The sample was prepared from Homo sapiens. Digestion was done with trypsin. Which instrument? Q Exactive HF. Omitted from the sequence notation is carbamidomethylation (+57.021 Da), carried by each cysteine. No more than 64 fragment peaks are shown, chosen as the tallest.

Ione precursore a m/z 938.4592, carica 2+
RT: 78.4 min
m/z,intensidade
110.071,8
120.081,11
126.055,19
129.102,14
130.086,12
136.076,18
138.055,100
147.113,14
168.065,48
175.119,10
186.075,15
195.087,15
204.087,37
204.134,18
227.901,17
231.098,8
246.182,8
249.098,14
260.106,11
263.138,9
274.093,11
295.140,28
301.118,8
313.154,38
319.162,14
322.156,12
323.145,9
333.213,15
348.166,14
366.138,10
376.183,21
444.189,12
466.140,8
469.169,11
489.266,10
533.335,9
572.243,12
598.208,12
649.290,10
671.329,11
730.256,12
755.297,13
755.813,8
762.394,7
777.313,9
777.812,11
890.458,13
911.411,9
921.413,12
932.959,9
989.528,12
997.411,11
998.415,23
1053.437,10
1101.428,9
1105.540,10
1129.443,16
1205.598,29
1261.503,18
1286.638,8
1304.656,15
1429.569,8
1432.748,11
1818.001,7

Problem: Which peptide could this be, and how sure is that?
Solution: PSQMQVTDVQDNSISVK
How sure: 99%

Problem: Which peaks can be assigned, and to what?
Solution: 147.113 [y(1)], 246.182 [y(2)], 333.213 [y(3)], 533.335 [y(5)], 762.394 [y(7)], 890.458 [y(8)], 989.528 [y(9)], 1205.598 [y(11)], 1304.656 [y(12)], 1432.748 [y(13)], 313.154 [b(3)], 444.189 [b(4)], 572.243 [b(5)], 671.329 [b(6)], 129.102 [y(1)-H2O], 130.086 [y(1)-NH3], 1286.638 [y(12)-H2O], 295.140 [b(3)-H2O]

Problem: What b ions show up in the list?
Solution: b3, b4, b5 and b6.